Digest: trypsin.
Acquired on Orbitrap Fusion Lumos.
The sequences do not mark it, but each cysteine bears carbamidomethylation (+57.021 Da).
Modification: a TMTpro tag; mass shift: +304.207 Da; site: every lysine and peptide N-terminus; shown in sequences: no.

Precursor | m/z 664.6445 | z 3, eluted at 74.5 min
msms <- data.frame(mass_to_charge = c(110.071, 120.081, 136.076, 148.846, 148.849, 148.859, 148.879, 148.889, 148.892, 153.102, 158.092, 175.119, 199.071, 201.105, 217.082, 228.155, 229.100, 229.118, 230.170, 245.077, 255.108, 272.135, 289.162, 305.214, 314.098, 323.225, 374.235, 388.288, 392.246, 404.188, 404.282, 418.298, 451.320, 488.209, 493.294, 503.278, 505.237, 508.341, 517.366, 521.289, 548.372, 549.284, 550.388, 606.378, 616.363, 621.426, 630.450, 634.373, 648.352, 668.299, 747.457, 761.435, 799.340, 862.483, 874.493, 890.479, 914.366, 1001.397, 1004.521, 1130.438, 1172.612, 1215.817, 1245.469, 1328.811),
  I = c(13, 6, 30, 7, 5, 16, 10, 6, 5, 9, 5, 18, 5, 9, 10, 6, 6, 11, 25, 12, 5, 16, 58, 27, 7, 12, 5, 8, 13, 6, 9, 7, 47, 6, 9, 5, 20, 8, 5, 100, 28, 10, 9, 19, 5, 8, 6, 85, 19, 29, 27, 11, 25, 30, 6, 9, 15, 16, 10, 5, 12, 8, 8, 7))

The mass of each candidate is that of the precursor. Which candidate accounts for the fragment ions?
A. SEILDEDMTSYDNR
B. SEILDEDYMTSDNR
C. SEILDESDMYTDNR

Selected: C, SEILDESDMYTDNR. Matched ions (b and y): 11 for A, 11 for B and 15 for C.

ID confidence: 0.99
Peak labels: 521.289 b2 | 634.373 b3 | 289.162 y2 | 136.076 Imm-Y | 862.483 b5 | 668.299 y5 | 305.214 whole tag | 747.457 b4 | 799.340 y6 | 505.237 y4 | 606.378 a3 | 175.119 y1 | 1001.397 y8 | 272.135 y2-NH3 | 914.366 y7 | 392.246 b1 | 245.077 internal DE | 229.118 internal LD | 217.082 internal ES | 493.294 a2 | 1245.469 y10 | 488.209 y4-NH3 | 404.188 y3 | 199.071 internal ES-H2O | 503.278 b2-H2O | 616.363 b3-H2O | 1130.438 y9 | 158.092 y1-NH3